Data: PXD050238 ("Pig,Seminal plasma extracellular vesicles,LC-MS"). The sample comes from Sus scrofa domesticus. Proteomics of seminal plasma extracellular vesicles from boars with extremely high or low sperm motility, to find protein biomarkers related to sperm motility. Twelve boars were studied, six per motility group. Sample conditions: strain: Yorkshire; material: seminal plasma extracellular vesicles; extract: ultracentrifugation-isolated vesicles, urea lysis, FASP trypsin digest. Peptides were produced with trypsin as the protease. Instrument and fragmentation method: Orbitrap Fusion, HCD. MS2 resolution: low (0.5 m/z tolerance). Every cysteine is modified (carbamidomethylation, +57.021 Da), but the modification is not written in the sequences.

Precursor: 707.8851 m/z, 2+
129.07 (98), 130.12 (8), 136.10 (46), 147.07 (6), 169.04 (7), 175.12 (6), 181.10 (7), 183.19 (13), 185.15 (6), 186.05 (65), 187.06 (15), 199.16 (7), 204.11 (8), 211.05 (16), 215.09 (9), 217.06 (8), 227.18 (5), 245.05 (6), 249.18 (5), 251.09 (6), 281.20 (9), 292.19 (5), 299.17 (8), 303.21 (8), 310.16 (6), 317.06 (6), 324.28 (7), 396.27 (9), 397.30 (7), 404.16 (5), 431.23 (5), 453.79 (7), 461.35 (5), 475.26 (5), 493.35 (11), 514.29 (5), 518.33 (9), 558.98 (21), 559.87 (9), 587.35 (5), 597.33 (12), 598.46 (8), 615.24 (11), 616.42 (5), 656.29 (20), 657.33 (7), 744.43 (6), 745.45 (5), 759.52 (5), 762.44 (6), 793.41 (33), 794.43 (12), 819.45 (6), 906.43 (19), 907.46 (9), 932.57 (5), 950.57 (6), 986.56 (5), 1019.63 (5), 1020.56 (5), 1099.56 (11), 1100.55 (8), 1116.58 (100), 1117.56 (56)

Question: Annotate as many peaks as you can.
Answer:
- 175.12: y1 +R
- 493.35: y4 +FNG
- 656.29: y5 +Y
- 793.41: y6 +H
- 906.43: y7 +L
- 453.79: y7(2+)
- 1019.63: y8 +I
- 1116.58: y9 +P
- 558.98: y9(2+)
- 299.17: b3 +[+42.0106]-AGK
- 396.27: b4 +P
- 759.52: b7 +ILH
- 215.09: y2-17
- 475.26: y4-18
- 1099.56: y9-17
- 281.20: b3-18
- 136.10: imm. Y
- 657.33: y5 isotope
- 794.43: y6 isotope
- 907.46: y7 isotope
- 1100.55: y9-17 isotope
- 1117.56: y9 isotope

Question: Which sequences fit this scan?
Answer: [+42.0106]-AGKPILHYFNGR
ID confidence: very likely
Alternative assignments: AGK[+42.0106]PILHYFNGR - long shot
The doubt is over which residue is modified.

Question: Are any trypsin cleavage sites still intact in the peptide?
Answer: Zero.

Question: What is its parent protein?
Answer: Glutathione S-transferase alpha M14 (P51781), residues 2 to 13 (shared; other genes: 20).